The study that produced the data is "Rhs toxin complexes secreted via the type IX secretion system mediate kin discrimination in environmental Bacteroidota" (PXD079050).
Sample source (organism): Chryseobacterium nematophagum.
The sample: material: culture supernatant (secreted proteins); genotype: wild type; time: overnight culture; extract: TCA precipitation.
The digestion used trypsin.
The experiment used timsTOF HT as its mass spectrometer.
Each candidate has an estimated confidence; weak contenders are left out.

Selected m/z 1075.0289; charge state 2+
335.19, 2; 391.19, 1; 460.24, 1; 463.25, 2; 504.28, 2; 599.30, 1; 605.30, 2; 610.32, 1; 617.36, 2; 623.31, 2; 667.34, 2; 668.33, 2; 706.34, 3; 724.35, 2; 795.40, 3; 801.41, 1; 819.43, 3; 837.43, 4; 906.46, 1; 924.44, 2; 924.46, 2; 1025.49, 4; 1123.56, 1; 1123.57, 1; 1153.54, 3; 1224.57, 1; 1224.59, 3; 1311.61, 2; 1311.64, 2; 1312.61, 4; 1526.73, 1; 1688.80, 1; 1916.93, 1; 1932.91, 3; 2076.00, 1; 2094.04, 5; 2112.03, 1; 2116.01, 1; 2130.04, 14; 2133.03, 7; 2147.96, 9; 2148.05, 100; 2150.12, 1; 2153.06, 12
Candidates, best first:
- LTSGTYTLSAQTEQGFQSTK isolated at M+1 90%
Modified residues: none
Elemental formula: C92H146N24O35
Calculated monoisotopic mass: 2147.0382 Da
Bond coverage: 13 of 19
Annotated peaks:
y3: 335.19
b5: 460.24
y4: 463.25
b6-18: 605.30
y5: 610.32
b6: 623.31
y6: 667.34
b7-18: 706.34
b7: 724.35
y7: 795.40
b8-18: 819.43
b8: 837.43
b9-18: 906.46
y8: 924.44
b9: 924.46
y9: 1025.49
b11: 1123.56
y10: 1153.54
b12: 1224.59
y12: 1311.61
y12+i: 1312.61
y15: 1688.80
parent: 2148.05